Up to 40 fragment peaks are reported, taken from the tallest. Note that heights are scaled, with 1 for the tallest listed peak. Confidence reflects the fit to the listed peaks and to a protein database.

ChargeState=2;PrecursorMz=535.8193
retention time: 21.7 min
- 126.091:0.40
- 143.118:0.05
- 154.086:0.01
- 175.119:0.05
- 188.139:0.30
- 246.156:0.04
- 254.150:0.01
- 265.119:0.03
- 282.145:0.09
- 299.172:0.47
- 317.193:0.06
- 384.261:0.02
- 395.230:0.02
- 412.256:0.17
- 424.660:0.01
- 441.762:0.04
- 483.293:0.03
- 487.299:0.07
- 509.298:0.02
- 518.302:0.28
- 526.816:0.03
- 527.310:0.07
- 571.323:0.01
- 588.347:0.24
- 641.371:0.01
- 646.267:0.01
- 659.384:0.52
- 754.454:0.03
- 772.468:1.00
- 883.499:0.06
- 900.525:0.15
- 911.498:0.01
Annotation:
* 175.119 = y1
* 299.172 = internal AGVA
* 384.261 = a5
* 412.256 = b5
* 483.293 = b6
* 526.816 = precursor-H2O^2
* 527.310 = precursor-NH3^2
* 571.323 = y5-NH3
* 588.347 = y5
* 659.384 = y6
Peptide candidates: {"LAGVAAIK(cm)GGR": "unlikely, 35%", "AVAQLGKDLR": "unlikely, 15%", "anything else": "possible, 50%"}
The evidence is split between these peptides.
Neutral mass: 1069.624 Da

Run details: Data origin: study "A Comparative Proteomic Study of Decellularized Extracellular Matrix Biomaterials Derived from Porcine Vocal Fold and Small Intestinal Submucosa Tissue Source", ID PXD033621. The sample was prepared from Sus scrofa. The sample: material: small intestinal submucosa; treatment: decellularized (commercial). The proteins had been digested by trypsin. Spectra were acquired on Orbitrap Fusion.